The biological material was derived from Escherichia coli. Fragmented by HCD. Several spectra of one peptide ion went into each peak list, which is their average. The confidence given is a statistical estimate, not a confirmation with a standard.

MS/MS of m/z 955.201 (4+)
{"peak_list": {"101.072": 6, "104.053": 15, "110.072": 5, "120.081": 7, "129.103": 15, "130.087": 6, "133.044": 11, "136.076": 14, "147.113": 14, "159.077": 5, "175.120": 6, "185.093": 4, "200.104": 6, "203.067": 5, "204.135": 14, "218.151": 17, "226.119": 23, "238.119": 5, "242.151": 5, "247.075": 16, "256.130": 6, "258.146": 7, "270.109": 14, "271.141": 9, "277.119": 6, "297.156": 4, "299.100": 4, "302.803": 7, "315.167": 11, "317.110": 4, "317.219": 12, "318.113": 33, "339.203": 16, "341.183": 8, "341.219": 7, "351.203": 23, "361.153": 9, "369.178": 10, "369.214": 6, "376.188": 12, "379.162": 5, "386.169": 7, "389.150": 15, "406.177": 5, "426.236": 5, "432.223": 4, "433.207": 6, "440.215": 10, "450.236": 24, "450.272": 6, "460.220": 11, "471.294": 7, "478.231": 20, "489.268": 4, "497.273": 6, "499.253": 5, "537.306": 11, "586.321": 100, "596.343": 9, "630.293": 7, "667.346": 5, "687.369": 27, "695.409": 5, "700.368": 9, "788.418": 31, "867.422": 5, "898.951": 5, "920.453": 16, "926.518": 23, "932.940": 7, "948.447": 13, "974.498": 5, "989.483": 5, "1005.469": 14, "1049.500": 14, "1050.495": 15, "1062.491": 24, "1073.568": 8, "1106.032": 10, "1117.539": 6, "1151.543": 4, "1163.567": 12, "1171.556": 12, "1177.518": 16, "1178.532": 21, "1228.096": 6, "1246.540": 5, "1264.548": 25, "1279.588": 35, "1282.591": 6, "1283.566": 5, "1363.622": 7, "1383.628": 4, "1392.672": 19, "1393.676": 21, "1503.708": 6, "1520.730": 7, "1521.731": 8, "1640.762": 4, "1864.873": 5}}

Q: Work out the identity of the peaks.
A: 147.113: y(1) +K, 218.151: y(2) +A, 317.219: y(3) +V, 489.268: y(5) +GD, 586.321: y(6) +P, 687.369: y(7) +T, 788.418: y(8) +T, 948.447: y(9) +C[+57.0215], 1005.469: y(10) +G, 1062.491: y(11) +G, 1177.518: y(12) +D, 1264.548: y(13) +S, 1363.622: y(14) +V, 1050.495: y(22) 2+, 159.077: b(2) +TG, 258.146: b(3) +V, 315.167: b(4) +G, 478.231: b(5) +Y, 974.498: b(10), 1073.568: b(11) +V, 1106.032: b(23) 2+, 1171.556: b(24) 2+ +M, 1228.096: b(25) 2+ +I, 129.103: y(1)-H2O, 130.087: y(1)-NH3, 1246.540: y(13)-H2O, 297.156: b(4)-H2O, 460.220: b(5)-H2O, 450.236: a(5), 203.067: int(SD), 226.119: int(PQ), 238.119: int(TPG-H2O), 242.151: int(QL), 256.130: int(TPG), 270.109: int(PGD), 317.110: int(SDGG), 339.203: int(PQL), 369.178: int(PGDV), 389.150: int(VEC[+57.0215]), 426.236: int(PQLS), 440.215: int(PGDVA), 497.273: int(PQLSA), 596.343: int(PQLSAV), 101.072: Q immonium, 104.053: M immonium, 110.072: H immonium, 133.044: C(cam) immonium, 136.076: Y immonium, 1178.532: y(12) M+1

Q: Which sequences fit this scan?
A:
#1 TGVGYPQLSAVVEC[+57.0215]ADAAHGLGGMIVSDGGC[+57.0215]TTPGDVAK 0.99

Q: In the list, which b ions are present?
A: b2, b3, b4, b5, b10, b11, b23, b24 and b25.